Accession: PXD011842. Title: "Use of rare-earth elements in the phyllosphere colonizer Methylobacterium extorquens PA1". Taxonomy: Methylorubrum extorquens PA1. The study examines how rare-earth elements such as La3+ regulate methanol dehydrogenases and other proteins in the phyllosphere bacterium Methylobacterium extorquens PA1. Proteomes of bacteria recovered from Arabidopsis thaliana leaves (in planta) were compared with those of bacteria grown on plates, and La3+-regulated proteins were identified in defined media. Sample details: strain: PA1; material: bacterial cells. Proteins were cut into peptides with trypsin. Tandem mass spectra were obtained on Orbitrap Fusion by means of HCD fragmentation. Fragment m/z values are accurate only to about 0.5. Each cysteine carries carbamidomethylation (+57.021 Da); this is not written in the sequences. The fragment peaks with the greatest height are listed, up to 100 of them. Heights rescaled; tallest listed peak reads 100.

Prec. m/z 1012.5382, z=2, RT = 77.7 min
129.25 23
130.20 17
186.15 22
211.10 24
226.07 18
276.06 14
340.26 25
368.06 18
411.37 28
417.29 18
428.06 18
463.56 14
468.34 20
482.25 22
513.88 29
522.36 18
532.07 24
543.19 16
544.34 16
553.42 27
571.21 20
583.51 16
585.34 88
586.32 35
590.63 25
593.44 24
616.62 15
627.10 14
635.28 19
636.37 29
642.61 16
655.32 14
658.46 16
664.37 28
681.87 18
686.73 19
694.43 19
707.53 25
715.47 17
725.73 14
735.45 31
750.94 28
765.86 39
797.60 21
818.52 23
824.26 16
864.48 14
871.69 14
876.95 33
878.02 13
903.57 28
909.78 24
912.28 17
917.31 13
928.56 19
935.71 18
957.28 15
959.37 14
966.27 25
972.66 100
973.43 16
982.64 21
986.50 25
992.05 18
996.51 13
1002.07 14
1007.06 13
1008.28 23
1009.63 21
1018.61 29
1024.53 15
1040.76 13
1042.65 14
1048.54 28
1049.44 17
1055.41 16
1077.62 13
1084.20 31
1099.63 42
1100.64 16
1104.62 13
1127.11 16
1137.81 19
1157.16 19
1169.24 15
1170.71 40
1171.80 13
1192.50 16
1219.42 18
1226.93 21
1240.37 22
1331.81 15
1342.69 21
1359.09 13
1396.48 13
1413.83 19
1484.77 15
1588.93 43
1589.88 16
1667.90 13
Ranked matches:
  SLPLEAAATAGNTLEPALER (confidence 99%)
Modifications: none
Calculated mass: 2023.0586 Da
Precursor mass error: +1.6 ppm
Matched intensity: 27%
Backbone bonds with an ion: 11 of 19
Neutral mass: 2023.062 Da
Matched peaks: 585.34: y5, 1099.63: y10, 1170.71: y11, 586.32: y5 isotope, 735.45: b8-H2O, 636.37: y12++, 411.37: b4, 664.37: b7-H2O, 707.53: y14++, 593.44: b6-H2O, 1342.69: y13, 982.64: b11, 928.56: y8, 1413.83: y14, 417.29: y3, 522.36: b5-H2O, 583.51: a6, 1100.64: y10 isotope, 1024.53: y9-H2O, 1484.77: y15, 1042.65: y9, 1171.80: y11 isotope